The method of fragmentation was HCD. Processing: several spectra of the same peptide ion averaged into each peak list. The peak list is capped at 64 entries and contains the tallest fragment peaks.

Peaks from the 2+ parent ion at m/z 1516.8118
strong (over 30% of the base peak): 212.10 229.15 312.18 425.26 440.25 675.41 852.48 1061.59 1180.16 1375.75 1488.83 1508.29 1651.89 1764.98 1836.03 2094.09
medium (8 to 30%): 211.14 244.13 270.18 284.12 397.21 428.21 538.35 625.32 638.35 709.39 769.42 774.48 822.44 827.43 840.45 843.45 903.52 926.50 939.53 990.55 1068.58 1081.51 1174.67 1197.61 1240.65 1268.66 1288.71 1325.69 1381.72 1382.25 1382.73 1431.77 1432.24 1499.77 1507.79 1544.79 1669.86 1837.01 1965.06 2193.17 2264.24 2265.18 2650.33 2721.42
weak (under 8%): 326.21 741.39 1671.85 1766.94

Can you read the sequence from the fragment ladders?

Taking the precursor at m/z 1516.8118 with its charge of 2+, we get a neutral mass of 3031.609 Da.

y ladder (C-terminus first), start = water + proton (19.018):
y2 312.18: +293.16 = a gap that could be H + R
y3 425.26: +113.08 = L/I
y4 538.35: +113.09 = L/I
y5 675.41: +137.06 = H
y6 774.48: +99.07 = V
y7 903.52: +129.04 = E
y8 990.55: +87.03 = S
y9 1061.59: +71.04 = A
y10 1174.67: +113.08 = L/I
y11 1288.71: +114.04 = N
y12 1375.75: +87.04 = S
y13 1488.83: +113.08 = L/I
y14 1651.89: +163.06 = Y
y15 1764.98: +113.09 = L/I
y16 1836.03: +71.05 = A
y17 1965.06: +129.03 = E
y18 2094.09: +129.03 = E
y19 2193.17: +99.08 = V
Whole peptide (MH+) minus the last y ion: 839.45 = an unresolved gap

b series, N-terminal end first, starting from the mass of a proton (1.007):
b? 270.18: +269.17 = a gap that could be L/I + R
b? 769.42: +499.24 = an unresolved gap
b? 840.45: +71.03 = A
b? 939.53: +99.08 = V
b? 1068.58: +129.05 = E
b? 1197.61: +129.03 = E
b? 1268.66: +71.05 = A
b? 1381.72: +113.06 = L/I
b? 1544.79: +163.07 = Y

From these steps alone: <gap 269.17><gap 499.24>AVEEALYLSNLASEVHLL<gap 293.16>. I and L are not distinguished.

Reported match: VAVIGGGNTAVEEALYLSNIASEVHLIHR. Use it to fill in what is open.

- VAV: calculated 269.174, observed 269.17
- IGGGNT: calculated 499.239, observed 499.24
- HR: calculated 293.160, observed 293.16
Calculated mass 3031.609 Da; observed 3031.609 Da.

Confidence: very strong
Peak labels: y2 at 312.18; y3 at 425.26; y4 at 538.35; y5 at 675.41; y6 at 774.48; y7 at 903.52; y8 at 990.55; y9 at 1061.59; y10 at 1174.67; y11 at 1288.71; y12 at 1375.75; y13 at 1488.83; y14 at 1651.89; y15 at 1764.98; y16 at 1836.03; y17 at 1965.06; y18 at 2094.09; y19 at 2193.17; y25^2+ at 1325.69; y27^2+ at 1431.77; b3 at 270.18; b9 at 769.42; b10 at 840.45; b11 at 939.53; b12 at 1068.58; b13 at 1197.61; b14 at 1268.66; b15 at 1381.72; b16 at 1544.79; a14 at 1240.65; precursor-H2O^2+ at 1507.79; precursor-NH3^2+ at 1508.29; y16 isotope at 1837.01